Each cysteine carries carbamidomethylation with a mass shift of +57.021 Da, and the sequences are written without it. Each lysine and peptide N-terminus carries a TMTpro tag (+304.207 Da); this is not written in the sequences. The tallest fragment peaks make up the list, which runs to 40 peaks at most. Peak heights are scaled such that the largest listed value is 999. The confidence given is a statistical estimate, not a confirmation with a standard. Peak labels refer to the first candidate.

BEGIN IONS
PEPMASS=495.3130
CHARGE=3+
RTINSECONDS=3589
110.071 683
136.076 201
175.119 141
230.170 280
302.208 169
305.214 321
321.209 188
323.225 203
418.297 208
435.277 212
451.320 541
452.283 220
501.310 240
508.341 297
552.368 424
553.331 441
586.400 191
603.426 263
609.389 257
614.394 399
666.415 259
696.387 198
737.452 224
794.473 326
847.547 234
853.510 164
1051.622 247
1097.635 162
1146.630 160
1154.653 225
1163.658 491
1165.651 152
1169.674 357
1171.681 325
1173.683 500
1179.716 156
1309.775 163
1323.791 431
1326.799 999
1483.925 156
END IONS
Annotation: 451.32 is y1; 508.34 is y2; 609.39 is y3; 853.51 is y5; 501.31 is b2-NH3; 614.39 is b3-NH3; 603.43 is a3; 1483.93 is precursor; 305.21 is intact tag
Sequence: RGIPFTGK
Confidence in the match: 0.99
Mods: only the fixed ones; Chemical formula: C56[13C]14H116N14[15N]4O16; Intensity explained: 22%; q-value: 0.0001; Source protein: Alpha-2-macroglobulin (A2M, Q7SIH1); Taxon: Bos taurus; Observed mass: 1482.917 Da; Order not shown by the fragments: R1-I3, P4-F5

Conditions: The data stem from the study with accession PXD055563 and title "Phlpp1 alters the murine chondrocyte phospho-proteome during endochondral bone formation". Organism(s): Mus musculus. Recorded for this sample: material: chondrocytes; extract: total protein (unenriched); fraction: 08. The protein sample was treated with trypsin for digestion. Mass spectrometer used: Orbitrap Fusion Lumos.